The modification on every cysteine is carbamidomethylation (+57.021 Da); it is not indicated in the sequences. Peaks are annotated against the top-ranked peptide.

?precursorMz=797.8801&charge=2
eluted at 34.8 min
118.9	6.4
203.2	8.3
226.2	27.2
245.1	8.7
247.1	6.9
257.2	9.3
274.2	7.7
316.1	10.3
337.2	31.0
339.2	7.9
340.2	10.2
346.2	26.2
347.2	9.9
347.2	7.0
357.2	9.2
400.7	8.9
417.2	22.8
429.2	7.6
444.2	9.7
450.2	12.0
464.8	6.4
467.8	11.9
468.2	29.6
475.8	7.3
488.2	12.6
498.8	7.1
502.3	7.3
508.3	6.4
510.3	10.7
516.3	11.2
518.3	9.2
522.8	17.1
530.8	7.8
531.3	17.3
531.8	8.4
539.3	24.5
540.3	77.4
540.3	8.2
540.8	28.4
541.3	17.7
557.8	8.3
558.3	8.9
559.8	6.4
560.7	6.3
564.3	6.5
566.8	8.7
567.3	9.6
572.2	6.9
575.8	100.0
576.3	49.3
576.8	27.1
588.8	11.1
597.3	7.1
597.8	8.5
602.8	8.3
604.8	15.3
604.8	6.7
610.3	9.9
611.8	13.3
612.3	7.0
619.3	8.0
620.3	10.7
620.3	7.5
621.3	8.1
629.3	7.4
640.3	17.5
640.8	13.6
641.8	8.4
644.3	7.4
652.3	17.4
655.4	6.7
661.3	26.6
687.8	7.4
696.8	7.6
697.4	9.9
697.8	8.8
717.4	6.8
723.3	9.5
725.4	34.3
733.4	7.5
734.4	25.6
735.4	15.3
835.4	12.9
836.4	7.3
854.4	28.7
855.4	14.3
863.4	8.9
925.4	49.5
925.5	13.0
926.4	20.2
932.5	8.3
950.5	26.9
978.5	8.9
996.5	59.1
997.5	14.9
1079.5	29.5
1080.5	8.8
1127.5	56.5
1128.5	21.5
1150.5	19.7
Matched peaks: y2 +AL at 203.2, y3 +A at 274.2, y5 +DE at 518.3, y6 +T at 619.3, y12 at 1127.5, b3 +[Acetyl]-AEP at 340.2, b4 +Q at 468.2, b9 at 863.4, b4-H2O at 450.2, b6-H2O at 644.3, y12 isotope at 1128.5
Peptide call: [Acetyl]-AEPQPPSGGLTDEAAL, probable
PTMs: acetylation on the N-terminus
Precursor error: -4.1 ppm
Explained intensity: 11%
Bond coverage: 7 of 15
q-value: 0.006
Protein match: Lactoylglutathione lyase (GLO1, Q04760)
Taxon: Homo sapiens
Measured neutral mass: 1593.746 Da
Order taken from the database: A1-P3, P5-G9, D12-E13, A15-L16

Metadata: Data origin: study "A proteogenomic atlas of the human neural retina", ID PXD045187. The origin of the sample is Homo sapiens. For digestion, chymotrypsin was used. Instrument | timsTOF Pro 2. Fragment tolerance: 0.5 m/z.